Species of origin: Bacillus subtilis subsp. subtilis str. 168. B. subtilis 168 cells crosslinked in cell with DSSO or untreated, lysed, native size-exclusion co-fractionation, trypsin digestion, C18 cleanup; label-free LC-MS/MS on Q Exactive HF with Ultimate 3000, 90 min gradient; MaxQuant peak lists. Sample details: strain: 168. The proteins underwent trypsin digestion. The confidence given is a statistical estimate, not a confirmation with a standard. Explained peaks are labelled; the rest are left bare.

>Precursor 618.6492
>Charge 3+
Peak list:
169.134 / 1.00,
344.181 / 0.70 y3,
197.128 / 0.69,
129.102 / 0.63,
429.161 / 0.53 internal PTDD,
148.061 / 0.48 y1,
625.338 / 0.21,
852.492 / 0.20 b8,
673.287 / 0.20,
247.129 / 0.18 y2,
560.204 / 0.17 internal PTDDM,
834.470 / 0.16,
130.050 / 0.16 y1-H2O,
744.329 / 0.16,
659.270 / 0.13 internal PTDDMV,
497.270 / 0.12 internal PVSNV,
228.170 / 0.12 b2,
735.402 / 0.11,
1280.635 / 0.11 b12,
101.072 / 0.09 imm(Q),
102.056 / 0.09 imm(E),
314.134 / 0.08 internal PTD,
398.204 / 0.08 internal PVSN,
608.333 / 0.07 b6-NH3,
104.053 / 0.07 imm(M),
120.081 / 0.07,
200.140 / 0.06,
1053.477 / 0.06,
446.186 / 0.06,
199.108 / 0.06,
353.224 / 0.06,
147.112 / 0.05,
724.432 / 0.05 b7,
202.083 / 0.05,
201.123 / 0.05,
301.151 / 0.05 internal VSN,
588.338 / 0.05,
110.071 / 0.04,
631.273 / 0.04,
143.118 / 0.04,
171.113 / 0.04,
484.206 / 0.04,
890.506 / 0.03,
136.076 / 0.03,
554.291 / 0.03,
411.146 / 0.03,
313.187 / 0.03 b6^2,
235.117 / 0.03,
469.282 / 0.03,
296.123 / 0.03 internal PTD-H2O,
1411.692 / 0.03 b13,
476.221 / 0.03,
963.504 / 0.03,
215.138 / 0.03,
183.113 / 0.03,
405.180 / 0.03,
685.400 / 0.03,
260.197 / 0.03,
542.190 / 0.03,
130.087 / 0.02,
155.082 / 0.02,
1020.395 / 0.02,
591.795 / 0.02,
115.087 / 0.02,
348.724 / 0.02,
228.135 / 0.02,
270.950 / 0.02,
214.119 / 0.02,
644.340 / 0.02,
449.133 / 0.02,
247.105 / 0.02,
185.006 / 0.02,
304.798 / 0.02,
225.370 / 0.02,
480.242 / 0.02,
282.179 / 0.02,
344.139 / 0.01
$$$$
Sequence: VKPVSNVQPTDDMVPVE
Match probability: 0.99
Molecular formula: C80H132N20O28S
Theoretical neutral mass: 1852.9241 Da
Organism: Bacillus subtilis
Observed mass: 1852.926 Da